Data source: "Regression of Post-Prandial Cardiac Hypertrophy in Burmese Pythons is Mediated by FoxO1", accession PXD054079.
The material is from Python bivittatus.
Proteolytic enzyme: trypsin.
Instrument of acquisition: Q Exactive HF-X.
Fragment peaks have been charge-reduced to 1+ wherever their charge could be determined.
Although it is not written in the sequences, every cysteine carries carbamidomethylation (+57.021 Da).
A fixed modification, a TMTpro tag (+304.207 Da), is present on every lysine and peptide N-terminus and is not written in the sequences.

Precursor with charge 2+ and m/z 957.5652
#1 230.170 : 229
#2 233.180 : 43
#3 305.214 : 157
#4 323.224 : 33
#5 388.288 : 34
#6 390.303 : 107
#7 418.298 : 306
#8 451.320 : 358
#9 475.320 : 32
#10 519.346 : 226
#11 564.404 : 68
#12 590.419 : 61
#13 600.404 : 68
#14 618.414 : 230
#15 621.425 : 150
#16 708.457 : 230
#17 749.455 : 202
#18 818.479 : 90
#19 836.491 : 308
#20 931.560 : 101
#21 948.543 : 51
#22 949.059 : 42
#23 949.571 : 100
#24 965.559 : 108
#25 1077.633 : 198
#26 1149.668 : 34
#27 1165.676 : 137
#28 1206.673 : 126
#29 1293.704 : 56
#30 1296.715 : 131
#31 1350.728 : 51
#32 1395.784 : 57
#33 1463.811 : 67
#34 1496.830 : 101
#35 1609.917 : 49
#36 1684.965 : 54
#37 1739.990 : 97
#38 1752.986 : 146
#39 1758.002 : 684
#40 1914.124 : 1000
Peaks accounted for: y1 +K (451.320) | y2 +L (564.404) | y3 +G (621.425) | y4 +S (708.457) | y6 +QE (965.559) | y8 +SL (1165.676) | y9 +M (1296.715) | y10 +V (1395.784) | y11 +T (1496.830) | b1 +L (418.298) | b2 +T (519.346) | b3 +V (618.414) | b4 +M (749.455) | b5 +S (836.491) | b6 +L (949.571) | b7 +Q (1077.633) | b8 +E (1206.673) | b9 +S (1293.704) | b10 +G (1350.728) | b11 +L (1463.811) | b3-H2O (600.404) | b5-H2O (818.479) | b6-H2O (931.560) | a1 (390.303) | a3 (590.419) | parent-NH3^2 (949.059) | parent (1914.124) | whole tag (305.214)
Candidate sequences:
* LTVMSLQESGLK, probability 99%
Monoisotopic mass: 1913.1153 Da
Error: +0.3 ppm
Cleavages seen: 11 of 11
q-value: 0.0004
Organism: Python bivittatus
Precursor neutral mass: 1913.116 Da
Stretches of unproven order: none